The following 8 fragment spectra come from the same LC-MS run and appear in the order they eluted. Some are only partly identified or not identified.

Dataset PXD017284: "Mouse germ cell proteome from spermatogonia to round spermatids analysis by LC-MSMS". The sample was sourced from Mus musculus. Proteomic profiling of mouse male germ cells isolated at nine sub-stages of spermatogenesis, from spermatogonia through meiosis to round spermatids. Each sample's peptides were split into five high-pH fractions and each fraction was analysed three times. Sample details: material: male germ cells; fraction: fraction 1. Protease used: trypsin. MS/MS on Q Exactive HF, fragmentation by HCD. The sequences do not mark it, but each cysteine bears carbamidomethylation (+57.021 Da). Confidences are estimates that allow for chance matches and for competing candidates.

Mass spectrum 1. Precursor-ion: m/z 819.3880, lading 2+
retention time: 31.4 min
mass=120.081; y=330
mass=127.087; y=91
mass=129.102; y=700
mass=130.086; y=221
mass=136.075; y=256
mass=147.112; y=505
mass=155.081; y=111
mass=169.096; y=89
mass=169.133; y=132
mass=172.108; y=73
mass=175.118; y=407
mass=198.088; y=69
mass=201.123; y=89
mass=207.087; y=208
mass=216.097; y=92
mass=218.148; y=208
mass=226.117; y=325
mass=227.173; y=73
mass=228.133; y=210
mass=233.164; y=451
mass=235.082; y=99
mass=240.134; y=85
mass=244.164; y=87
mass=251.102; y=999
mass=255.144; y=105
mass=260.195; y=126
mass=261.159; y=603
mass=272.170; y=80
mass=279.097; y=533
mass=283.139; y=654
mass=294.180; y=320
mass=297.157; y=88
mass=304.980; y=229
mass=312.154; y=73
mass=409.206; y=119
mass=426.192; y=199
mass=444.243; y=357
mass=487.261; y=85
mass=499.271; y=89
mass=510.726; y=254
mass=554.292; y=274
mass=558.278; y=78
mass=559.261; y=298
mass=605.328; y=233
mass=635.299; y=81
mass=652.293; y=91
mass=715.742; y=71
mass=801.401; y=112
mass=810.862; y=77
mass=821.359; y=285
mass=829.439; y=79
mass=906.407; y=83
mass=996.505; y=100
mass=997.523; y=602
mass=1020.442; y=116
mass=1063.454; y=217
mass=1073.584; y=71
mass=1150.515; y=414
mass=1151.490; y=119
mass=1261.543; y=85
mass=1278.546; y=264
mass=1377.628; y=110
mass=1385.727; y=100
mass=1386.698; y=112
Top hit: LFVQSNQGEEETTR
Est. probability: 99%
Cleavages seen: 7 of 13 | Neutral mass: 1636.761 Da | Residues the ladder does not order: L1-F2, N6-Q7, G8-E9, E10-T13
Peak labels:
  261.159 b(2)
  233.164 a(2)
  1150.515 y(10)
  175.118 y(1)
  120.081 imm(F)
  821.359 y(7)
  1278.546 y(11)
  1063.454 y(9)
  1377.628 y(12)
  1261.543 y(11)-NH3
  635.299 y(5)

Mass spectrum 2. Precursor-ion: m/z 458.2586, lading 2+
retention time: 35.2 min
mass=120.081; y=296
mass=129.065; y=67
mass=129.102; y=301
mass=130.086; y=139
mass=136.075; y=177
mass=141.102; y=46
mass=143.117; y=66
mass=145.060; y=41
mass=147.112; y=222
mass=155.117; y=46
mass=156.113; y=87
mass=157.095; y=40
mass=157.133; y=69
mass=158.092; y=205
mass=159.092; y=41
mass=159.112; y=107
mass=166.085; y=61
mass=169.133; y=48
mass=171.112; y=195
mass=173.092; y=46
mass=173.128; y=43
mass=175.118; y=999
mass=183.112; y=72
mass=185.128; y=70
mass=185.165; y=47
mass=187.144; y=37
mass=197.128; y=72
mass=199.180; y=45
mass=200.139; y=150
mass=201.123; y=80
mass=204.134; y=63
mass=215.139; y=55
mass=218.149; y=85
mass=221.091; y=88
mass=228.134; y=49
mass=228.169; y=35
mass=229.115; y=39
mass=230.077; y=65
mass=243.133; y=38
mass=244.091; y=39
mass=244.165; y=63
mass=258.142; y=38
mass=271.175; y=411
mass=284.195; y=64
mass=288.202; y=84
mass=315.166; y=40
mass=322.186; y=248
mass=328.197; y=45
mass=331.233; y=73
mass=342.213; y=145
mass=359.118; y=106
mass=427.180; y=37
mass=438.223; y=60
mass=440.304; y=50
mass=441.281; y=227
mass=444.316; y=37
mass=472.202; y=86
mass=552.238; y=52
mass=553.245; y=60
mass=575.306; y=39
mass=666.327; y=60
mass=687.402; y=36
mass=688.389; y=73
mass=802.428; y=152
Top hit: LNN(deam)ELLAK
Est. probability: 65%
Not ruled out: LN(deam)NELLAK - 30%
Neutral mass: 914.503 Da
Peak labels for the first candidate:
  129.102 y(1)-H2O
  147.112 y(1)
  802.428 y(7)
  200.139 a(2)
  130.086 y(1)-NH3
  472.202 b(4)
  218.149 y(2)
  201.123 y(2)-NH3
  688.389 y(6)
  331.233 y(3)
  228.134 b(2)
  315.166 a(3)
  444.316 y(4)

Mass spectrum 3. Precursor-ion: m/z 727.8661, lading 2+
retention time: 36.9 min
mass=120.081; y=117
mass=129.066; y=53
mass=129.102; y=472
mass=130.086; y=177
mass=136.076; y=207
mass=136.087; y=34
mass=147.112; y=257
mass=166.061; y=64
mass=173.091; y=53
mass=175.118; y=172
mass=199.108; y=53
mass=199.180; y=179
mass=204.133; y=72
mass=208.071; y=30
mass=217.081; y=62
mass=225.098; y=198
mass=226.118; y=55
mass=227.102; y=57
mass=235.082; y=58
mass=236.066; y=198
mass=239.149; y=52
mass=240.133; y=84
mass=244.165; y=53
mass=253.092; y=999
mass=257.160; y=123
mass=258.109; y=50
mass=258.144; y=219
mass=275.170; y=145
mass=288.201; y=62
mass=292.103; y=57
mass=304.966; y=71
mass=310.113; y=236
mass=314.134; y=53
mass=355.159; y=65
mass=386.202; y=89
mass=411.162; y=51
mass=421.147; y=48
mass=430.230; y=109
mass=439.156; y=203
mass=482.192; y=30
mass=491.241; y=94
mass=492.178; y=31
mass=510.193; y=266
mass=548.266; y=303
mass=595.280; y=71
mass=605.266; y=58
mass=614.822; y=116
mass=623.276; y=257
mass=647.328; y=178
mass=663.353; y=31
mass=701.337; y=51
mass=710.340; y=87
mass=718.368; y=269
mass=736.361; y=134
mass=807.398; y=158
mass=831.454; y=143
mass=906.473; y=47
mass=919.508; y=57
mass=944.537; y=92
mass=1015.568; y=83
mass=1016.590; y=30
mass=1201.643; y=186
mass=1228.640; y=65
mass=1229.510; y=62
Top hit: DHGEALLAVGSEQK selected as M+1
Est. probability: 99%
Cleavages seen: 11 of 13 | Neutral mass: 1453.718 Da (M+1 peak) | Residues the ladder does not order: D1-H2, S11-E12
Peak labels:
  253.092 b(2)
  129.102 y(1)-H2O
  548.266 y(5)
  718.368 y(7)
  510.193 b(5)
  147.112 y(1)
  623.276 b(6)
  310.113 b(3)
  258.144 y(2)-NH3
  439.156 b(4)
  225.098 a(2)
  1201.643 y(12)
  647.328 y(6)
  130.086 y(1)-NH3
  807.398 b(8)
  275.170 y(2)
  831.454 y(8)
  736.361 b(7)
  257.160 y(2)-H2O
  491.241 y(4)
  944.537 y(9)
  386.202 y(3)-H2O
  1015.568 y(10)
  595.280 a(6)
  217.081 int SE
  605.266 b(6)-H2O
  235.082 b(2)-H2O
  292.103 b(3)-H2O
  701.337 y(7)-NH3
  411.162 a(4)
  258.109 int EQ
  421.147 b(4)-H2O
  906.473 b(9)
  492.178 b(5)-H2O

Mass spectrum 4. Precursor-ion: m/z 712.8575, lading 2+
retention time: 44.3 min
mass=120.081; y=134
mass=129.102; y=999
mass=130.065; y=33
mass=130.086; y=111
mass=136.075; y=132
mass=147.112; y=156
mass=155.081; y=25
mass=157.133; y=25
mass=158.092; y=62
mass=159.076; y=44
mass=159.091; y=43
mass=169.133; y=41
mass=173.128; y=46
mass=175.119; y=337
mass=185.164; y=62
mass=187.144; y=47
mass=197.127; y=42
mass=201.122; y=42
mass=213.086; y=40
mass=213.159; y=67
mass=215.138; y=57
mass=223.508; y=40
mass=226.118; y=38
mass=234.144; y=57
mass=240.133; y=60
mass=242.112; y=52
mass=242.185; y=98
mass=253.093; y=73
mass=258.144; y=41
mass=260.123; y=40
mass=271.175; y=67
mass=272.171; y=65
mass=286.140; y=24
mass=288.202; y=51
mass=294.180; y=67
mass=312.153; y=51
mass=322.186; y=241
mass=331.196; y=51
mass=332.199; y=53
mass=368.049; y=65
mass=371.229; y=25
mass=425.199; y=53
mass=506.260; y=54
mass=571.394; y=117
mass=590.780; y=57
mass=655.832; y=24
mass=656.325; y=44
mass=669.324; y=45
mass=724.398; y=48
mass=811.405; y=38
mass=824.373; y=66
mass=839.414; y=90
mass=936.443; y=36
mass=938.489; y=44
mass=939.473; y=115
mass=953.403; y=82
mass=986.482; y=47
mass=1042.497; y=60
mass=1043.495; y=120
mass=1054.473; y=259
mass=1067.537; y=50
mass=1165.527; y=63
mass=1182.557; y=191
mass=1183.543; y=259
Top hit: LKEN(deam)QEFVNFR
Est. probability: 98%
Cleavages seen: 7 of 10 | Neutral mass: 1423.700 Da | Residues the ladder does not order: E6-N9
Peak labels:
  175.119 y(1)
  1183.543 y(9)
  322.186 y(2)
  120.081 imm(F)
  939.473 y(7)
  242.185 b(2)
  1165.527 y(9)-H2O
  158.092 y(1)-NH3
  656.325 y(10)++
  811.405 y(6)
  371.229 b(3)

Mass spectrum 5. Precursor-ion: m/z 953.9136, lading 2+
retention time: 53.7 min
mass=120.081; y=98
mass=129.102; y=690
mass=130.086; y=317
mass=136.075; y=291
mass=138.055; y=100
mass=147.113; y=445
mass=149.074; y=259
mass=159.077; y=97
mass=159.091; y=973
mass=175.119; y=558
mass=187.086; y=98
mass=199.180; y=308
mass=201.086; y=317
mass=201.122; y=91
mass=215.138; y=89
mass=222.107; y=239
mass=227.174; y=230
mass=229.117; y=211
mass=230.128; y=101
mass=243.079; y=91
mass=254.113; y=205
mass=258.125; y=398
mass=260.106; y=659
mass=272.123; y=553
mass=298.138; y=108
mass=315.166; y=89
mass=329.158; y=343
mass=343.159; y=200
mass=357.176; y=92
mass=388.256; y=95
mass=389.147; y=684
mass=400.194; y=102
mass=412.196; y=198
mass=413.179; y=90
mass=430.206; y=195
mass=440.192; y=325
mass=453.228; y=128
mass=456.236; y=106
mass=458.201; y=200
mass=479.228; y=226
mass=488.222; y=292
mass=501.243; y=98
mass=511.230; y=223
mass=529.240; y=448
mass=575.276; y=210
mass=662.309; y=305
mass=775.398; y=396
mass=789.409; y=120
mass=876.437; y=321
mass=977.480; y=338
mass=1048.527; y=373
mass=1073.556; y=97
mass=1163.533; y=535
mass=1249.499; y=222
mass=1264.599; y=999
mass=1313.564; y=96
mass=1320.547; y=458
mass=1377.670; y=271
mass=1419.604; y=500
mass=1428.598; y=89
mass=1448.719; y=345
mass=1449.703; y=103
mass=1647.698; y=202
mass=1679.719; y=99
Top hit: MQEVVANLQYDDGSGMK with a sodium ion in place of a proton (+21.982 Da) (unlocalised)
Est. probability: 90%
Neutral mass: 1905.813 Da
Peak labels:
  129.102 y(1)-H2O
  389.147 b(3)
  260.106 b(2)
  1419.604 y(13)
  1320.547 y(12)
  147.113 y(1)
  130.086 y(1)-NH3
  488.222 b(4)
  136.075 imm(Y)
  479.228 y(5)
  1249.499 y(11)
  1647.698 y(15)
  1313.564 b(11)
  357.176 int QEV
  243.079 b(2)-NH3
  1428.598 b(12)

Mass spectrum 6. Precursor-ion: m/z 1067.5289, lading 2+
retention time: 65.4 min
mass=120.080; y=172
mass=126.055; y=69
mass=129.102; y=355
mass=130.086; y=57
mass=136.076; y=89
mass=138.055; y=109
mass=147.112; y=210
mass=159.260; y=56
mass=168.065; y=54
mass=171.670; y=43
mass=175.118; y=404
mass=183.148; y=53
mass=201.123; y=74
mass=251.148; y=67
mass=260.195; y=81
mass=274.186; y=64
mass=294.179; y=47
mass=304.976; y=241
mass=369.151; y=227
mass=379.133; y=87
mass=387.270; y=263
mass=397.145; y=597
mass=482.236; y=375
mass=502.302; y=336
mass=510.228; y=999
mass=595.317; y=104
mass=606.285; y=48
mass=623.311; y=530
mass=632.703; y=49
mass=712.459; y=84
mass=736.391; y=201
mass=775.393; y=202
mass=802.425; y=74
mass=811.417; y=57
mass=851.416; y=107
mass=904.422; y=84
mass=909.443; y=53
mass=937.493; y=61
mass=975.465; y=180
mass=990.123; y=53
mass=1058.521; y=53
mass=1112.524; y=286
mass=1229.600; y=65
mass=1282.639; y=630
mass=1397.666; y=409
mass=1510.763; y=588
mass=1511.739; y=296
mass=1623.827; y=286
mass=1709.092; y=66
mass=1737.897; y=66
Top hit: DGSHLIIDGLHAEASDDLVR selected as M+1
Est. probability: 99%
Cleavages seen: 14 of 19 | Neutral mass: 2133.043 Da (M+1 peak) | Residues the ladder does not order: D1-S3, G9-L10, A14-D16
Peak labels:
  510.228 b(5)
  1282.639 y(12)
  397.145 b(4)
  1510.763 y(14)
  623.311 b(6)
  1397.666 y(13)
  175.118 y(1)
  482.236 a(5)
  502.302 y(4)
  1623.827 y(15)
  1112.524 y(10)
  387.270 y(3)
  369.151 a(4)
  775.393 y(7)
  736.391 b(7)
  975.465 y(9)
  851.416 b(8)
  595.317 a(6)
  379.133 b(4)-H2O
  904.422 y(8)
  251.148 int HL
  274.186 y(2)
  937.493 y(17)++
  1058.521 p-NH3++

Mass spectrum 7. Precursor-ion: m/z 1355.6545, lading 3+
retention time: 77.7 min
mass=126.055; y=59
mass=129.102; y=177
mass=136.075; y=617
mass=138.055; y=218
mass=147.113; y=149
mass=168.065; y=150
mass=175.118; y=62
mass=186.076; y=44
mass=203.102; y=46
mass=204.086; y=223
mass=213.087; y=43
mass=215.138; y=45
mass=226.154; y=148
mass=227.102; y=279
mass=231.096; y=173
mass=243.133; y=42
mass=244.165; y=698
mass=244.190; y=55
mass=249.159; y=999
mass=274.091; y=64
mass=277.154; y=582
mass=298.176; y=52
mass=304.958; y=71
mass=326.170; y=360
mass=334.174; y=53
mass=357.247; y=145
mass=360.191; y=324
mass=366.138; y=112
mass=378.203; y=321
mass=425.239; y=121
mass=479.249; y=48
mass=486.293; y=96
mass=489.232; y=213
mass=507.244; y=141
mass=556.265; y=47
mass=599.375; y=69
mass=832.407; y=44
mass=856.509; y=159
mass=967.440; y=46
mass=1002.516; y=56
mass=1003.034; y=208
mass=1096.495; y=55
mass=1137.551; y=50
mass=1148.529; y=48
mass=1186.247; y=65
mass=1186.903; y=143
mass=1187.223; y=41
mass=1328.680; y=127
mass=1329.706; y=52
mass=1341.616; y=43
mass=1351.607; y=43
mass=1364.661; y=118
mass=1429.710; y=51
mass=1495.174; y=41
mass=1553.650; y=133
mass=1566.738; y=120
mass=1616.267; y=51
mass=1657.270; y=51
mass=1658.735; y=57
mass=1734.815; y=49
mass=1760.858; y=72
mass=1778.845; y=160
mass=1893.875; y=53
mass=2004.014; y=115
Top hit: YITEPEVVFEEHEVNEDIRPMTAFESDKEIELPK selected as M+2
Est. probability: 90%
Cleavages seen: 12 of 33 | Neutral mass: 4063.942 Da (M+2 peak) | Residues the ladder does not order: Y1-I2, P5-V7, F9-D17, I18-D27, K28-E29
Peak labels:
  249.159 a(2)
  244.165 y(2)
  136.075 imm(Y)
  277.154 b(2)
  326.170 int PEV
  360.191 b(3)-H2O
  378.203 b(3)
  227.102 int EP
  489.232 b(4)-H2O
  129.102 y(1)-H2O
  231.096 int TE
  1778.845 y(30)++
  856.509 y(7)
  147.113 y(1)
  226.154 y(2)-H2O
  357.247 y(3)
  507.244 b(4)
  425.239 int PEVV
  1566.738 y(26)++
  2004.014 y(17)
  486.293 y(4)
  599.375 y(5)
  1002.516 y(17)++
  1893.875 y(32)++
  1616.267 y(27)++
  1657.270 y(28)-NH3++
  479.249 a(4)
  203.102 int TE-CO
  215.138 int IT
  832.407 b(7)
  213.087 int TE-H2O
  243.133 int EI

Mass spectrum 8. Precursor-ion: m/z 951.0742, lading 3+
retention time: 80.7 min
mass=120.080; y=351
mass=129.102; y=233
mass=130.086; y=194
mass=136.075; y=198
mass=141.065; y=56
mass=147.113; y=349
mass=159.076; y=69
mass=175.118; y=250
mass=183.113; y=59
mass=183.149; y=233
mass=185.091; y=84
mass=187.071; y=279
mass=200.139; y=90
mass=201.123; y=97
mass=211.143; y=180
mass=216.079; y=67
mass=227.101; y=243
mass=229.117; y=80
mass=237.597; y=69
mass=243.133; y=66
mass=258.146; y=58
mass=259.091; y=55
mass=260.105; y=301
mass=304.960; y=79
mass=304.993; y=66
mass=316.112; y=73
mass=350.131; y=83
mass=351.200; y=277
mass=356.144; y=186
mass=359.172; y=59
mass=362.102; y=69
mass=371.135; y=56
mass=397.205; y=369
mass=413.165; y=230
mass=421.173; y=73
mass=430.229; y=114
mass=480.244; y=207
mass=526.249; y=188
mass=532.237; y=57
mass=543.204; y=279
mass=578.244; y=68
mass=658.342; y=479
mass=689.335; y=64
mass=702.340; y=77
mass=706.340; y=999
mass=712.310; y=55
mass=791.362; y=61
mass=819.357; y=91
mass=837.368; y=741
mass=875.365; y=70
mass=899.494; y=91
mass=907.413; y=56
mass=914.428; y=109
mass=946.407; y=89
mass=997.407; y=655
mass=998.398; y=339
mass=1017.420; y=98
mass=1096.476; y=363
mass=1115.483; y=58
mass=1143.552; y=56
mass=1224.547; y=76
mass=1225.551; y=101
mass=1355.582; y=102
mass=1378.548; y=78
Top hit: ADEPIADYAAM(ox)DDVMQVCMPEEGFK selected as M+3
Est. probability: 50%
Not ruled out: ADEPIADYAAMDDVM(ox)QVCMPEEGFK selected as M+3 - 35%
Neutral mass: 2850.201 Da (M+3 peak)
Peak labels for the first candidate:
  706.340 y(6)
  837.368 y(7)
  997.407 y(8)
  397.205 int PIAD
  1096.476 y(9)
  120.080 imm(F)
  147.113 y(1)
  260.105 int MQ
  187.071 b(2)
  351.200 y(3)
  227.101 int EP
  129.102 y(1)-H2O
  183.149 int PI-CO
  413.165 b(4)
  480.244 y(4)
  136.075 imm(Y)
  130.086 y(1)-NH3
  526.249 b(5)
  356.144 int PEE
  211.143 int PI
  1355.582 y(11)
  1225.551 y(10) isotope
  819.357 y(7)-H2O
  946.407 b(9)
  350.131 int ADY
  1224.547 y(10)
  421.173 int ADYA
  316.112 b(3)
  875.365 b(8)
  159.076 a(2)
  359.172 int VMQ
  259.091 int EE
  712.310 b(7)